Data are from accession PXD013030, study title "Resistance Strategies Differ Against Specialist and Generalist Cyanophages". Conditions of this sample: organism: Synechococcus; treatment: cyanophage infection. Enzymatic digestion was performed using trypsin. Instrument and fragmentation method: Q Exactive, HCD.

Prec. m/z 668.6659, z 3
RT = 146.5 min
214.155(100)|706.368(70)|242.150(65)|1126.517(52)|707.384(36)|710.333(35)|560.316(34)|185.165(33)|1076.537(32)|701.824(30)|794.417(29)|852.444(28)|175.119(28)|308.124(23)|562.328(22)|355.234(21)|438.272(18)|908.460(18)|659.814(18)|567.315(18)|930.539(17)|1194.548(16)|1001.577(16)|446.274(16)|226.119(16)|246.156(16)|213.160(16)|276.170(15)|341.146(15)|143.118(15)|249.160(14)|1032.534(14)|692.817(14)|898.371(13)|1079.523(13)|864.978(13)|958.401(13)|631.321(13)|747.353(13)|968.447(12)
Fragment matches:
175.12: y1
246.16: y2
446.27: y4
560.32: y5
707.38: y6
794.42: y7
908.46: y8
1079.52: y10
1194.55: y11
710.33: y13 2+
242.15: b2
355.23: b3
701.82: y13-NH3 2+
438.27: b4-H2O
567.32: b5-H2O
214.16: a2
226.12: internal PQ
341.15: internal PQD
Proposed peptide: [Carbamidomethyl]-ALLTEPQDGNNSFNSLAR
Certainty: 0.70
Precursor neutral mass: 2002.976 Da